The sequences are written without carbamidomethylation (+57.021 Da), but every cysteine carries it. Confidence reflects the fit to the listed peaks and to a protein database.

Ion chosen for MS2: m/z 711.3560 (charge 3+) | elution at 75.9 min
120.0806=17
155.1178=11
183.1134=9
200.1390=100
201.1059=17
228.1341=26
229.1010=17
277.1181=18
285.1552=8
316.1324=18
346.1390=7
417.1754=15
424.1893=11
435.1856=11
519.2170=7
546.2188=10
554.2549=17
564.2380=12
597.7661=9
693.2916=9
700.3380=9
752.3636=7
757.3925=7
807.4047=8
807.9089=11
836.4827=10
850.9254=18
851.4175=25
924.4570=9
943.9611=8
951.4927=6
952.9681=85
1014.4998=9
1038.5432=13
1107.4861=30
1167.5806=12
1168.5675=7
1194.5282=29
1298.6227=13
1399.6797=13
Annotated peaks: y6 at 836.4827, y8 at 1038.5432, y9 at 1167.5806, y10 at 1298.6227, y11 at 1399.6797, y11^2 at 700.3380, y13^2 at 807.4047, y14^2 at 850.9254, y15^2 at 924.4570, y16^2 at 952.9681, b2 at 228.1341, b3 at 285.1552, y16-18^2 at 943.9611, a2 at 200.1390, F immonium at 120.0806, y13^2 iso1 at 807.9089
First choice: NIGFSTLTMESDKFICIR (confidence 99%)
Chemical formula: C93H150N24O29S2
Calculated mass: 2131.0442 Da
Matched intensity: 53%
Cleavages seen: 9 of 17
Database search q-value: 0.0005
Measured neutral mass: 2131.046 Da
Cleavage: one end was not made by the enzyme
Residues whose order the peaks leave open: N1-I2, T6-L7, S11-D12, K13-R18

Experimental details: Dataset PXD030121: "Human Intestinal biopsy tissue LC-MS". Sampled organism(s): Homo sapiens. Experimental condition: material: colon biopsy tissue; clinical group: severe ulcerative colitis; treatment: none (no infliximab history). For digestion, trypsin was used. Peptides were fragmented with HCD and the spectra were recorded on Orbitrap Exploris 480.